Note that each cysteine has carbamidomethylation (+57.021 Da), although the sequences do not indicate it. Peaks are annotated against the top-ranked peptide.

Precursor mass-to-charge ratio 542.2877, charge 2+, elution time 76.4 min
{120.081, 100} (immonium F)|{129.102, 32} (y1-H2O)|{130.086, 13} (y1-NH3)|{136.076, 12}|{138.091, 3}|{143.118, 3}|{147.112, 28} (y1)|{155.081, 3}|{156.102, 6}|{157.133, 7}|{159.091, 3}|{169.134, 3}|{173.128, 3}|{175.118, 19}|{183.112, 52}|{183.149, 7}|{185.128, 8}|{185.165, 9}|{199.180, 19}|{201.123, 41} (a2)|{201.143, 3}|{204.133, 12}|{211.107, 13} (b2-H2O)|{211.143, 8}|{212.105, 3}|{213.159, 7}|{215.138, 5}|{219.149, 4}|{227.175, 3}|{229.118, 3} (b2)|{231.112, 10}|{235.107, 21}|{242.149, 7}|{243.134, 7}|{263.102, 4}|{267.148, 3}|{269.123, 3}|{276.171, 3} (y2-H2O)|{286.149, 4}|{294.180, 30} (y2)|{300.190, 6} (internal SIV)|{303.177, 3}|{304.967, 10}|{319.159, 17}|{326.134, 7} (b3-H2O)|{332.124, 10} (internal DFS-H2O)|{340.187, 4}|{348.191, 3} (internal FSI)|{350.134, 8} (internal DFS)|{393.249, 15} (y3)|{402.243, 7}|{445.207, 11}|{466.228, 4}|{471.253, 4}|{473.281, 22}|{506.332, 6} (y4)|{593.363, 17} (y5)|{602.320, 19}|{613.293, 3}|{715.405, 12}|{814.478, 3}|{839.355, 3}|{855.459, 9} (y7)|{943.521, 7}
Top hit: EVDFSIVFK (near certain, 99%)
Precursor error: -3.7 ppm
Cleavages seen: 6 of 8
Protein match: Rhophilin-2 (Rhpn2, Q8BWR8)
Taxon: Mus musculus
Neutral mass: 1082.561 Da
Probably co-isolated: LAGTQPLEVLEAVQR, 3+, precursor 541.97. Ions: 175.118 is y1 | 185.128 is b2 | 242.149 is b3 | 303.177 is y2 | 402.243 is y3 | 471.253 is b5 | 473.281 is y4 | 602.320 is y5 | 715.405 is y6 | 814.478 is y7 | 943.521 is y8

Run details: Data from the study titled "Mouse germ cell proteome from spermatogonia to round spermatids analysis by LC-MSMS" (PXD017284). The analysed material came from Mus musculus. Proteomic profiling of mouse male germ cells isolated at nine sub-stages of spermatogenesis, from spermatogonia through meiosis to round spermatids. Each sample's peptides were split into five high-pH fractions and each fraction was analysed three times. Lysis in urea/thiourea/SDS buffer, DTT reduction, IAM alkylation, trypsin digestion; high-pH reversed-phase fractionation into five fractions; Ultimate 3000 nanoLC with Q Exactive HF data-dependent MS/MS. The sample: material: male germ cells; fraction: fraction 3. Digestion of the proteins employed trypsin. Instrument: Q Exactive HF (fragmentation by HCD).